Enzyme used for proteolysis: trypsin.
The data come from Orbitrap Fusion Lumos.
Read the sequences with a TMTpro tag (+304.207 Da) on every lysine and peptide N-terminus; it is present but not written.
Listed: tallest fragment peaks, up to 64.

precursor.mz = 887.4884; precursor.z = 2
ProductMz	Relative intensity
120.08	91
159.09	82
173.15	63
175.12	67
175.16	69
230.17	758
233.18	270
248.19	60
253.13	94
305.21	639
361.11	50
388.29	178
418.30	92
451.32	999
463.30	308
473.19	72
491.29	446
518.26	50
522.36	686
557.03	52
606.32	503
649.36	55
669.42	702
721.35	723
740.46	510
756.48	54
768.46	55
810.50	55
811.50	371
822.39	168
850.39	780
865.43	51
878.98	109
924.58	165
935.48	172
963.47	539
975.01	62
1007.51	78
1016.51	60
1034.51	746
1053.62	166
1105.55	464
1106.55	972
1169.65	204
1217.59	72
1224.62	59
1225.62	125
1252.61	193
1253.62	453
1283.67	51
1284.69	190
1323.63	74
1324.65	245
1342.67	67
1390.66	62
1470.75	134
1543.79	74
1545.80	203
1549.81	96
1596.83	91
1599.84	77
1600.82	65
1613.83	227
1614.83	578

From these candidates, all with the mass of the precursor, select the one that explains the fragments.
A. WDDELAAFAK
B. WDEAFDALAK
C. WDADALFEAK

WDDELAAFAK, listed as A. Matched b and y ions per candidate: 16 for A, 7 for B and 7 for C.

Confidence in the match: 99%
Peak labels: 451.32 [y1 +K]; 522.36 [y2 +A]; 669.42 [y3 +F]; 740.46 [y4 +A]; 811.50 [y5 +A]; 924.58 [y6 +L]; 1053.62 [y7 +E]; 1283.67 [y9 +DD]; 491.29 [b1 +W]; 606.32 [b2 +D]; 721.35 [b3 +D]; 850.39 [b4 +E]; 963.47 [b5 +L]; 1034.51 [b6 +A]; 1105.55 [b7 +A]; 1252.61 [b8 +F]; 463.30 [a1]; 822.39 [a4]; 935.48 [a5]; 1224.62 [a8]; 473.19 [internal-DDEL]; 120.08 [F immonium]; 159.09 [W immonium]; 305.21 [cleaved tag]